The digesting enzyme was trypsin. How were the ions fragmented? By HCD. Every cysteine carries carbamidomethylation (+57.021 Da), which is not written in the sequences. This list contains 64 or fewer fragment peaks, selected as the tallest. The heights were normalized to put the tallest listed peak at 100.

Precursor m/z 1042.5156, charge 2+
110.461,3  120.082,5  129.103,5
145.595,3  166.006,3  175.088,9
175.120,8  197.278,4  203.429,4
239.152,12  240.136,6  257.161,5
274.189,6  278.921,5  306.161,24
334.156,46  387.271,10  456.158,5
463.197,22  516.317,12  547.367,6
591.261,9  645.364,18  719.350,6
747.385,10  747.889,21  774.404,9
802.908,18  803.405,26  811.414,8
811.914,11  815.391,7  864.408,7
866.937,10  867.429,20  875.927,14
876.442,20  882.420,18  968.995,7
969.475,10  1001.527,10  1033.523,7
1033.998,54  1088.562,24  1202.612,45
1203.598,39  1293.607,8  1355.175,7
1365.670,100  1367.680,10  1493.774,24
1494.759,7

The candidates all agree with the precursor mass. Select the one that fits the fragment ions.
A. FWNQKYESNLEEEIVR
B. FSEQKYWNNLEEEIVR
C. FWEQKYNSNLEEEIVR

Option C: FWEQKYNSNLEEEIVR.

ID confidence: firm, 99%
Annotation: [(1365.670, "y11"), (1033.998, "precursor-NH3++"), (334.156, "b2"), (1202.612, "y10"), (803.405, "y13-NH3++ 13C"), (1088.562, "y9"), (306.161, "a2"), (1493.774, "y12"), (463.197, "b3"), (867.429, "y14-NH3++"), (882.420, "b6"), (645.364, "y5"), (802.908, "y13-NH3++"), (875.927, "y14++"), (516.317, "y4"), (811.914, "y13++ 13C"), (866.937, "y14-H2O++"), (1001.527, "y8"), (747.385, "y12++"), (387.271, "y3"), (774.404, "y6"), (591.261, "b4"), (811.414, "y13++"), (1293.607, "b10-NH3"), (175.120, "y1"), (864.408, "b6-H2O"), (719.350, "b5"), (274.189, "y2"), (120.082, "F immonium"), (257.161, "y2-NH3")]